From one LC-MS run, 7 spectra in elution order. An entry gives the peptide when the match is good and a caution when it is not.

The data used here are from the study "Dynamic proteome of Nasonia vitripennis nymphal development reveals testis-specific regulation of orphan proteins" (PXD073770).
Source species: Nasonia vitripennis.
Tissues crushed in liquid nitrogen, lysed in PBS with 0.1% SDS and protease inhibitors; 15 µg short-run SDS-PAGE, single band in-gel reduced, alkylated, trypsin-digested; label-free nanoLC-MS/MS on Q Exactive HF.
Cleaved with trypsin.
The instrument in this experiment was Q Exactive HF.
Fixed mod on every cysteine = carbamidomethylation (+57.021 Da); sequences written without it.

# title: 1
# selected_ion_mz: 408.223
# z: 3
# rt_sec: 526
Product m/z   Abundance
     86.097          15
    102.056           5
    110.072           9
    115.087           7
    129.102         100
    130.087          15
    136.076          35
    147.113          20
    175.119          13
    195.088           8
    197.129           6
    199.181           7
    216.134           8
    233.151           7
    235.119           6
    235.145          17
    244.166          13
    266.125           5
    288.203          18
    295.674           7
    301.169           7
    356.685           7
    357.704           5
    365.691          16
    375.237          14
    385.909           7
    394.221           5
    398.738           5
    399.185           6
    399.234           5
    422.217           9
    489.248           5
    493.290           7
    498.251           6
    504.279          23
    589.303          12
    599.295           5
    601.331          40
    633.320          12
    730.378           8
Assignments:
175.119 y1 +R
375.237 y3 +TV
504.279 y4 +E
633.320 y5 +E
730.378 y6 +P
365.691 y6++
498.251 y9++ +HGA
493.290 b5
295.674 b6++ +P
356.685 y6-H2O++
489.248 y9-H2O++
266.125 internal HGA
394.221 internal KHGA
102.056 immonium E
110.072 immonium H
Leading candidate: VKHGAPEETVR
Reliability: 99%
PTMs: none
Formula: C52H87N17O17
Explained intensity: 27%

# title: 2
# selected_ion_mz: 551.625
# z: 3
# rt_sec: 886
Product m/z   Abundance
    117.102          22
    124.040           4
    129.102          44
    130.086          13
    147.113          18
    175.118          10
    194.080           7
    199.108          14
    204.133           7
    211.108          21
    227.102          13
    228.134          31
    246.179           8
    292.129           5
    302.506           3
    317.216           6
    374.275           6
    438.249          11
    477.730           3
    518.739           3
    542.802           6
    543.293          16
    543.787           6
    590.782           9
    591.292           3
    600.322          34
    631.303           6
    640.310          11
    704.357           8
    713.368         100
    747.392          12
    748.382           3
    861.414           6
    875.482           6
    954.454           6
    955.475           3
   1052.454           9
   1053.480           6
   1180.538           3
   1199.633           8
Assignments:
147.113 y1 +K
246.179 y2 +V
374.275 y3 +K
1199.633 y10
600.322 y10++
713.368 y12++ +PE
228.134 b2 +VQ
129.102 y1-H2O
130.086 y1-NH3
211.108 b2-NH3
199.108 internal PE-CO
227.102 internal PE
Leading candidate: VQPEPVDRNEDKVK
Reliability: 90%
PTMs: none
Formula: C70H117N21O25
Explained intensity: 61%

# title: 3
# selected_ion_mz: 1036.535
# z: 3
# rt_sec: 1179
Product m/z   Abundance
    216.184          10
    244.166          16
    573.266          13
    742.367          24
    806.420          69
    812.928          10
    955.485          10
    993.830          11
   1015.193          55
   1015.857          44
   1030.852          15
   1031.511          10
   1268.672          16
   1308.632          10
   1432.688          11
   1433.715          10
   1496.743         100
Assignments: no ion series assigned
Leading candidate: no reliable match

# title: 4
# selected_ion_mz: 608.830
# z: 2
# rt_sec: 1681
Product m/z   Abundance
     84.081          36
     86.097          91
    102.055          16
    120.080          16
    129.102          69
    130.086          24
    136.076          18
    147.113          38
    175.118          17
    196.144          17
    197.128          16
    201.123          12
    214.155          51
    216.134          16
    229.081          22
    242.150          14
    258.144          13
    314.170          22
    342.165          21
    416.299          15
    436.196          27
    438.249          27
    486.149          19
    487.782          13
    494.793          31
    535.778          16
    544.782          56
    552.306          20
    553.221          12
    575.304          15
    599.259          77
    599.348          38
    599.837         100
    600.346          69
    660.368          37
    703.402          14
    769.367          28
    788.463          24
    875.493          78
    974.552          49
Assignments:
147.113 y1 +K
416.299 y3 +LR
660.368 y5 +DE
788.463 y6 +K
875.493 y7 +S
438.249 y7++
494.793 y8++ +I
552.306 y9++ +D
229.081 b2 +(ac)-AD
342.165 b3 +I
535.778 b9++
129.102 y1-H2O
130.086 y1-NH3
314.170 a3
84.081 immonium K-NH3
86.097 immonium L/I
102.055 immonium E
Leading candidate: (ac)-ADISKDELRK
Reliability: 99%
PTMs: acetylation on the N-terminus
Formula: C51H89N15O19
Explained intensity: 45%

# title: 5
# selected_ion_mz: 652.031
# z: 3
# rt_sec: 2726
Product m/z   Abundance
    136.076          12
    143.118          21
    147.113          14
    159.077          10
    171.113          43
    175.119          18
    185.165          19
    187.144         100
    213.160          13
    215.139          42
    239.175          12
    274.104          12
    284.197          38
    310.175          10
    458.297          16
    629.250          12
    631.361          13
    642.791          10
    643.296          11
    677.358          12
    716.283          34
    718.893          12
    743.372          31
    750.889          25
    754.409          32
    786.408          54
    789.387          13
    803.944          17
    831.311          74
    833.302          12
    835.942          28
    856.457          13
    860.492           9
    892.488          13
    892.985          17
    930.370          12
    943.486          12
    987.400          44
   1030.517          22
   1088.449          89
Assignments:
175.119 y1 +R
631.361 y5
677.358 y12++
750.889 y13++ +F
786.408 y14++ +A
835.942 y15++ +V
892.488 y16++ +L
171.113 b2 +VA
284.197 b3 +L
718.893 y13-CH4SO++
754.409 y14-CH4SO++
803.944 y15-CH4SO++
860.492 y16-CH4SO++
856.457 b9-NH3
143.118 a2
892.985 y16++ iso1
Leading candidate: VALVAFNSAAHNKPM(ox)LVR
Reliability: 90%
PTMs: oxidation on M15
Formula: C87H144N26O23S
Explained intensity: 36%

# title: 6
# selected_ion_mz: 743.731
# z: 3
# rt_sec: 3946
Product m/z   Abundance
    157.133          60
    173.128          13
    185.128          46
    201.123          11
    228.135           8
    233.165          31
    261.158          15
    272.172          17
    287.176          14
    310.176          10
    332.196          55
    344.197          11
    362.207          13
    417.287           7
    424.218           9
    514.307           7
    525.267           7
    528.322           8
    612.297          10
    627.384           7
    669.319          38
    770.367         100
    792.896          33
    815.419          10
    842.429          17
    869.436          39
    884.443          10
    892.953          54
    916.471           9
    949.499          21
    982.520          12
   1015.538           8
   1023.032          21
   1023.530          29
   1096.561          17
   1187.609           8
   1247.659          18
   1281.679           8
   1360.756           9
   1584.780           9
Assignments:
310.176 y2 +YK
424.218 y3 +N
525.267 y4 +T
612.297 y5 +S
669.319 y6 +G
770.367 y7 +T
869.436 y8 +V
982.520 y9 +L
1096.561 y10 +N
1281.679 y12 +GK
1584.780 y15 +TSD
792.896 y15++
842.429 y16++ +V
892.953 y17++ +T
949.499 y18++ +I
1023.032 y19++ +F
185.128 b2 +AI
332.196 b3 +F
1247.659 b12
1360.756 b13 +L
884.443 y17-NH3++
528.322 b5-H2O
627.384 b6-H2O
157.133 a2
173.128 internal TV-CO
201.123 internal TV
228.135 internal NL
233.165 internal IF-CO
261.158 internal IF
344.197 internal FIT-H2O
362.207 internal FIT
1023.530 y19++ iso1
Leading candidate: AIFITVTSDGKNLVTGSTNYK
Reliability: 99%
PTMs: none
Formula: C99H161N25O33
Explained intensity: 90%

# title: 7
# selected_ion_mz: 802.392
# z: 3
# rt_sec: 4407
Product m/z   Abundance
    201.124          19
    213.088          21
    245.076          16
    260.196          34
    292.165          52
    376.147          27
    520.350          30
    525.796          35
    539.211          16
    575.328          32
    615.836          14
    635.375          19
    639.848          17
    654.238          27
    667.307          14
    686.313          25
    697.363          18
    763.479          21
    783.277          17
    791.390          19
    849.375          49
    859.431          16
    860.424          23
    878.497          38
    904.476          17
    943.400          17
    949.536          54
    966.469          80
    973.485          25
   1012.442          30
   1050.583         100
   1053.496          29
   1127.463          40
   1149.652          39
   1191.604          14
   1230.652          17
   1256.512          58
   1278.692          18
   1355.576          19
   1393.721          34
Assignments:
859.431 y15++
973.485 y17++ +DI
1053.496 y18++ +C
Leading candidate: VSICDINAEEGEKLYHTLASR
Reliability: 60%